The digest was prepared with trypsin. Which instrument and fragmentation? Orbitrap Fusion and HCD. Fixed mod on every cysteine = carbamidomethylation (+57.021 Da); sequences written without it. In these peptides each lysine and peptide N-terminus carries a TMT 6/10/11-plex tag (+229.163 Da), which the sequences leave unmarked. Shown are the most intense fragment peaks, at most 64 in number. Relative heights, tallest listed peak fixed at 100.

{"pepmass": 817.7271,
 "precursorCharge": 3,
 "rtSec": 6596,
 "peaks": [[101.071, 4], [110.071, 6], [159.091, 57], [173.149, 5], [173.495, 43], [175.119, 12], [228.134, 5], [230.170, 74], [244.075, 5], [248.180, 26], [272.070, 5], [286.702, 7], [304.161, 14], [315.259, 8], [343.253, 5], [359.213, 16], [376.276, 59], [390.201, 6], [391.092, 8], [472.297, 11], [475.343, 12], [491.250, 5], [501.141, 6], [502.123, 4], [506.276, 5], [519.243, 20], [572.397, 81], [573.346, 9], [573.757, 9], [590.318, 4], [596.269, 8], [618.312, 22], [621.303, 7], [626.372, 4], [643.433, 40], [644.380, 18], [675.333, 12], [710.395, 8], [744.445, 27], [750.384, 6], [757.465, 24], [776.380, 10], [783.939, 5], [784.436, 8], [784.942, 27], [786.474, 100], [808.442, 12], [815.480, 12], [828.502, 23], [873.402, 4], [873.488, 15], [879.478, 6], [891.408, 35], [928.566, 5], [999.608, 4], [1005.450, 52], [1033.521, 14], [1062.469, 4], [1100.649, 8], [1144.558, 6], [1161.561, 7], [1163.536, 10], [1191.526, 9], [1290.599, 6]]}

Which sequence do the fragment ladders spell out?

For the precursor at m/z 817.7271 in charge state 3+, the neutral mass is 2450.159 Da.

y series, read from the C-terminus, starting from water plus a proton (19.018):
y1 376.276: +357.258 = K(+229.16)
y2 475.343: +99.067 = V
y3 572.397: +97.054 = P
y4 643.433: +71.036 = A
y6 873.488: +230.055 = perhaps D + D
y7 1033.521: +160.033 = C(+57.02)
From the last y ion up to MH+: 1417.65 = a gap (residues unknown)

b ions: N-terminus first, starting mass one proton (1.007):
b1 390.201: +389.194 = C(+57.02) with the terminal +229.16
b2 519.243: +129.042 = E
b3 618.312: +99.069 = V
b4 675.333: +57.021 = G
b5 776.380: +101.047 = T
b6 891.408: +115.028 = D
b7 1005.450: +114.042 = N
b8 1191.526: +186.076 = W
b9 1290.599: +99.073 = V

Joining the ladders at b 1290.599 and y 1033.521: 128.05 = Q

These singly charged ions give only part of the sequence: CEVGTDNWVQC[gap 230.055]APVK.

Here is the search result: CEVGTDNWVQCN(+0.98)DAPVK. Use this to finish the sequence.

230.055 = N(+0.98)D (calculated 230.054)
Peptide mass: 2450.161 Da (calculated).

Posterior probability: 0.95
Peak identities:
* 101.071 = immonium Q
* 159.091 = immonium W
* 228.134 = internal VQ
* 230.170 = cleaved tag
* 286.702 = y3^2
* 376.276 = y1
* 390.201 = b1
* 391.092 = internal CN(+0.98)D
* 475.343 = y2
* 491.250 = a2
* 519.243 = b2
* 572.397 = y3
* 590.318 = a3
* 618.312 = b3
* 643.433 = y4
* 675.333 = b4
* 776.380 = b5
* 873.402 = b6-18
* 873.488 = y6
* 891.408 = b6
* 1005.450 = b7
* 1033.521 = y7
* 1144.558 = y8-17
* 1163.536 = a8
* 1191.526 = b8
* 1290.599 = b9